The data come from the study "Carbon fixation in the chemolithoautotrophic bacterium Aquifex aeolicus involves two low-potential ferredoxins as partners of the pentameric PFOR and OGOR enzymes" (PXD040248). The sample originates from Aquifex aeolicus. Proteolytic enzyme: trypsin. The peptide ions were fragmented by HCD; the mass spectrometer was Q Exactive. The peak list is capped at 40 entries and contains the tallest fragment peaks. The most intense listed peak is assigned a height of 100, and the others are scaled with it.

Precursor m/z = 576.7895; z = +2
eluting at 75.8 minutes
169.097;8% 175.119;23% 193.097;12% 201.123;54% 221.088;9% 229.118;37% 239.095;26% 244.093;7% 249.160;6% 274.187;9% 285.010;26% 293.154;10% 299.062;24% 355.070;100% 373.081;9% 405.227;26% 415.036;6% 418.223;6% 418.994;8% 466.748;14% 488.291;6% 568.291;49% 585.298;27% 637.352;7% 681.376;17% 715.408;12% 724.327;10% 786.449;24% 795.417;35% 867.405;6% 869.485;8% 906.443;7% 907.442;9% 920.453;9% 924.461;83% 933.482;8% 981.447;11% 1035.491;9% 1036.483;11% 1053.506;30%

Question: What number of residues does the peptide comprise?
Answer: 9 amino acid residues.

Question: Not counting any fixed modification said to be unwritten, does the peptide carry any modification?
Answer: No, none to report.

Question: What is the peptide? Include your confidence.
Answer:
  VEENLYMVR, 99%

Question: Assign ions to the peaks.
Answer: 175.12 = y1; 201.12 = a2; 229.12 = b2; 244.09 = internal EN; 274.19 = y2; 405.23 = y3; 568.29 = y4; 681.38 = y5; 795.42 = y6; 906.44 = y7-H2O; 907.44 = y7-NH3; 924.46 = y7; 1035.49 = y8-H2O; 1036.48 = y8-NH3; 1053.51 = y8

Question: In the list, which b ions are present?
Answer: b2.

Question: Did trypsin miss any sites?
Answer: Missed sites: 0.